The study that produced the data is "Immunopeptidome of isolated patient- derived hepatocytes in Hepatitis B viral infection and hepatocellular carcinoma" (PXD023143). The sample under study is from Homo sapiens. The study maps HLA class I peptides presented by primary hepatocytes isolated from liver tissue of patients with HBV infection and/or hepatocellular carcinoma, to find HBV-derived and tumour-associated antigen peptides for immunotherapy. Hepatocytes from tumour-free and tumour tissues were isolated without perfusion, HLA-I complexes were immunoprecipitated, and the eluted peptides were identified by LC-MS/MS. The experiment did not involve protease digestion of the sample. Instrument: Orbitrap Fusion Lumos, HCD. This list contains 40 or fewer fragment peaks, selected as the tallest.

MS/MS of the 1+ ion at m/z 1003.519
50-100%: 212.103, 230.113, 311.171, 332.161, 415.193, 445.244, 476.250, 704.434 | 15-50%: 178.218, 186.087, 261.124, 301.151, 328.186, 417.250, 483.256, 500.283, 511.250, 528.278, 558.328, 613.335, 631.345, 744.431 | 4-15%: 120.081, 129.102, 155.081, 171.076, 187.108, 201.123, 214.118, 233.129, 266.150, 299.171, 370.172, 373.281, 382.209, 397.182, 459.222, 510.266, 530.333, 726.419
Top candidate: TQANIPNVF, probability 0.98
PTMs: none
Monoisotopic mass: 1002.5134 Da
Backbone bonds with an ion: 4 of 8
Protein's organism: Homo sapiens
Precursor neutral mass: 1002.512 Da
Residues the ladder does not order: T1-Q2, P6-F9
Annotation: 120.081 = immonium F, 230.113 = b2, 299.171 = internal ANI, 301.151 = b3, 311.171 = internal PNV, 397.182 = b4-H2O, 415.193 = b4, 459.222 = y4-NH3, 476.250 = y4, 500.283 = a5, 510.266 = b5-H2O, 511.250 = b5-NH3, 528.278 = b5